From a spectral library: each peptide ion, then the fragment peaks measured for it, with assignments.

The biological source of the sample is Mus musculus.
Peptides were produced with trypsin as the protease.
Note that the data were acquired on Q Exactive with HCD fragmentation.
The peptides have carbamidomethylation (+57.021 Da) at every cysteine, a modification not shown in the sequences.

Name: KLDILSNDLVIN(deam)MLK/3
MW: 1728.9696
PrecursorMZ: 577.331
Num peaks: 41
120.081 8
129.102 18 y1-H2O
130.087 5 y1-NH3
147.113 15 y1
159.093 4
166.966 4
175.805 3
185.165 8 int LV-CO
201.124 8 int LS
202.082 6 int SN
213.161 4 int LV
229.118 5 int LD
230.078 6 int ND
242.187 4 b2
260.198 8 y2
300.084 5
317.109 13 int SND
328.188 18 int DLV
355.073 5
360.158 15 int IN(deam)M
371.008 3
391.239 23 y3
430.198 6
459.228 7 int VIN(deam)M
470.299 20 b4
473.242 5 int IN(deam)ML
506.268 30 y4
583.382 30 b5
619.349 100 y5
679.366 4
718.420 85 y6
784.456 4 b7
811.666 3
831.503 16 y7
881.473 4 b8-H2O
882.457 7 b8-NH3
899.485 95 b8
900.477 29
901.492 7
995.544 5 b9-NH3
1012.569 34 b9
Estimated probability: 99%

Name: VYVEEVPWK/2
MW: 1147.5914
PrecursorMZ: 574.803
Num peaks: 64
84.045 19 immonium E-H2O
84.082 36 immonium K-NH3
86.097 100
87.056 8
96.898 4
101.072 17
102.056 15 immonium E
104.053 7
110.072 34
120.081 66
129.103 43 y1-H2O
130.087 19 y1-NH3
134.994 7
136.076 72 immonium Y
141.103 4
143.118 11
147.113 38 y1
159.091 7 immonium W
171.077 12
173.129 9
175.119 11
185.092 9
185.165 5
187.145 4
189.087 8
199.180 8
201.087 31
201.124 11
209.140 8
215.139 10
217.083 8
228.134 28
229.119 8
235.144 67 a2
237.135 4
240.135 10
250.118 7
257.162 15
258.146 27
263.140 30 b2
267.149 4
275.172 35
275.203 4
284.140 8
300.157 20
317.184 12
357.177 4
374.240 38
428.214 16
430.246 36 y3
501.943 13
502.274 10
529.312 8 y4
557.295 8
627.324 4
667.370 8
703.881 10
720.408 8
723.354 8
723.865 7
752.403 9
752.908 9
787.397 16 y6
886.467 35 y7
Estimated probability: 99%